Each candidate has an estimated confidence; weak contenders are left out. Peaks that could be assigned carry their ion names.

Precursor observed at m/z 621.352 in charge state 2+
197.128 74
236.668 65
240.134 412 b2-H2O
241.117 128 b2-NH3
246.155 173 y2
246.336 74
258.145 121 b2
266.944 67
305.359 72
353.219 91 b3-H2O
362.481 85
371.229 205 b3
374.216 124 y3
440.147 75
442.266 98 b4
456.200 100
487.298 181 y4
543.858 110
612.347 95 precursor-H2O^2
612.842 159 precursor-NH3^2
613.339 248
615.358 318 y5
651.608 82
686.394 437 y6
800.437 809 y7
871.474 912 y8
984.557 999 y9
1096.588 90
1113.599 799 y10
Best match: KELANAQLQAR 99%
Modifications: none
Formula: C52H92N18O17
Monoisotopic mass: 1240.6888 Da
Explained intensity: 84%
Backbone bonds with an ion: 9 of 10
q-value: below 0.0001
From protein: Lon protease homolog, mitochondrial (PIM1, G0S8D7)
Residues: 451-461
Taxon: Chaetomium thermophilum
Measured neutral mass: 1240.689 Da

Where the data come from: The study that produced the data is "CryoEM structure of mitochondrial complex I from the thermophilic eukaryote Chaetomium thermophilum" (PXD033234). Sample origin: Thermochaetoides thermophila. Sample conditions: material: purified mitochondrial complex I. Protease: trypsin. Which instrument and fragmentation? Orbitrap Fusion Lumos and HCD.